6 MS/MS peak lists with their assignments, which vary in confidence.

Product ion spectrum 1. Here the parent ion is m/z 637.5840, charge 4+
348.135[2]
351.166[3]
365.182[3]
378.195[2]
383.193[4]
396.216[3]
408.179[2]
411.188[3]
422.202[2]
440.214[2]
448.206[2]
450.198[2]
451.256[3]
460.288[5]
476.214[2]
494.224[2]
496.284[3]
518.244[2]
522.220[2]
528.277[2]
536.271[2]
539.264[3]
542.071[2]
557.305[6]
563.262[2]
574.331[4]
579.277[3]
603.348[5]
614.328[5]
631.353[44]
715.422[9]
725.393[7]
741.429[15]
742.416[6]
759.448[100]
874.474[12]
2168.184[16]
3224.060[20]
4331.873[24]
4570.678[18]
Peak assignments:
460.29,y(4)
574.33,y(5)
631.35,y(6)
759.45,y(7)
874.47,y(8)
557.31,y(5)-NH3
614.33,y(6)-NH3
742.42,y(7)-NH3
ID: LEIANEIGLSNYENIDKGNLTAR
Est. probability: 60%
Lower-ranked matches: none
Precursor neutral mass: 2546.307 Da

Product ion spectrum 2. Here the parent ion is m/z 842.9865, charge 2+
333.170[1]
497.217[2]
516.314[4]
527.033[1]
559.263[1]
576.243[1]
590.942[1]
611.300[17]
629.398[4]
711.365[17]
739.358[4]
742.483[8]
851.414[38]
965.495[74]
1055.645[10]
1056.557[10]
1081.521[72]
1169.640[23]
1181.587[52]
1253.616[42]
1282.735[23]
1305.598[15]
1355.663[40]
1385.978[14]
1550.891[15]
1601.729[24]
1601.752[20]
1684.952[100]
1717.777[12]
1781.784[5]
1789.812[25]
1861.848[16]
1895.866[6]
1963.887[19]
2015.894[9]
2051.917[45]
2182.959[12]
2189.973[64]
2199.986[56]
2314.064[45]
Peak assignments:
516.31,y(4)
629.40,y(5)
742.48,y(6)
1055.65,y(9)
1056.56,b(10)
1169.64,b(11)
1282.74,b(12)
1684.95,precursor
ID: SGIDEKEALLILQQK
Est. probability: 45%
Lower-ranked matches: SGIDEKEALIILQQK, 45%
The I/L forms fit the peaks equally well.
Precursor neutral mass: 1683.958 Da

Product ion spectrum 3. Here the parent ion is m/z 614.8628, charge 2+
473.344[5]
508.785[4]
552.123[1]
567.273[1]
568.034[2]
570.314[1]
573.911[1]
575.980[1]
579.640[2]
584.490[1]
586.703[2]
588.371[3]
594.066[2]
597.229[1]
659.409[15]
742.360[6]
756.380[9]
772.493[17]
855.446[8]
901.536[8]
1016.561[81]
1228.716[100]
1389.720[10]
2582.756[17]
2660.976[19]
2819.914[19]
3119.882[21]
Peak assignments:
473.34,y(4)
588.37,y(5)
659.41,y(6)
772.49,y(7)
901.54,y(8)
1016.56,y(9)
508.79,y(9)++
570.31,b(5)
756.38,b(7)
855.45,b(8)
1228.72,precursor
ID: LVDELADVVKK
Est. probability: 99%
Lower-ranked matches: none
Monoisotopic mass: 1227.7075 Da | Precursor neutral mass: 1227.711 Da | Order taken from the database: L1-V2, V9-K11

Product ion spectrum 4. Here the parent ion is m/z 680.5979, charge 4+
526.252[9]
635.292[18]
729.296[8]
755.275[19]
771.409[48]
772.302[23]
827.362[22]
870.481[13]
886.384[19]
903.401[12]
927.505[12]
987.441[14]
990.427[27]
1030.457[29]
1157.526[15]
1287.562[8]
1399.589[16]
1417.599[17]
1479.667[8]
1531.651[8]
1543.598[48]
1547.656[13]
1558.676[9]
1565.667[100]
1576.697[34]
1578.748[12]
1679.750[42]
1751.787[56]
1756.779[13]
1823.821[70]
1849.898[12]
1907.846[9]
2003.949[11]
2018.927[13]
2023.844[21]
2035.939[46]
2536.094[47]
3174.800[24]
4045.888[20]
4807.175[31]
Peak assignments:
771.41,y(7)
870.48,y(8)
927.51,y(9)
990.43,b(9)
1479.67,b(14)
1578.75,b(15)
1849.90,b(18)
ID: KDDGMSKPMM(ox)ITGAVITGVGAYAVYK
Est. probability: 15%
Lower-ranked matches: KDDGMSKPM(ox)MITGAVITGVGAYAVYK, 15%; KDDGM(ox)SKPMMITGAVITGVGAYAVYK, 15%; KDDGMSKPMM(ox)LTGAVLTGVGAYAVYK, 10%
Precursor neutral mass: 2718.362 Da

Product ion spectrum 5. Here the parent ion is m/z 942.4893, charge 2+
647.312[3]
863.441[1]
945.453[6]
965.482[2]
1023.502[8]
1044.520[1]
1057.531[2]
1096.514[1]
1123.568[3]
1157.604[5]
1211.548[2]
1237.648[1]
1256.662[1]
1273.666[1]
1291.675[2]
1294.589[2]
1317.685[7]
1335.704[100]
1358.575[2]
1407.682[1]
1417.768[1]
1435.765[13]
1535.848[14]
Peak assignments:
945.45,y(9)
1044.52,y(10)
1157.60,y(11)
1256.66,y(12)
ID: AIPNMTVLVPADGVETEK
Est. probability: 60%
Lower-ranked matches: none
Precursor neutral mass: 1882.964 Da

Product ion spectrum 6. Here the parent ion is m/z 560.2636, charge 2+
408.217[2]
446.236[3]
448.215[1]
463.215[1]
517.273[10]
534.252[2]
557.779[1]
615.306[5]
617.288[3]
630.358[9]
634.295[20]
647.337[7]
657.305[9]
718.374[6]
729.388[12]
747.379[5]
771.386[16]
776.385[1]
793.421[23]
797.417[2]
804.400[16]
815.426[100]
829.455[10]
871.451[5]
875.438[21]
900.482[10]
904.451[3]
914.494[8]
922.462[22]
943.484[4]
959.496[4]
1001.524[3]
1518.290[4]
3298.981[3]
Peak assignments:
448.22,y(4)
634.30,y(5)
747.38,y(6)
804.40,y(7)
875.44,y(8)
ID: DEAGLWTDGR
Est. probability: 90%
Lower-ranked matches: none
Monoisotopic mass: 1118.4993 Da | Precursor neutral mass: 1118.513 Da | Order taken from the database: D1-E2, T7-R10

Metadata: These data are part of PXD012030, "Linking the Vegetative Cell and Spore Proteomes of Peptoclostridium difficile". The sample material stems from Clostridioides difficile 630. Sample details: strain: 630; method: 15N metabolic labelling; ZIC-HILIC fractionation; nanoLC FT-ICR MS/MS. Digestion of the proteins employed trypsin.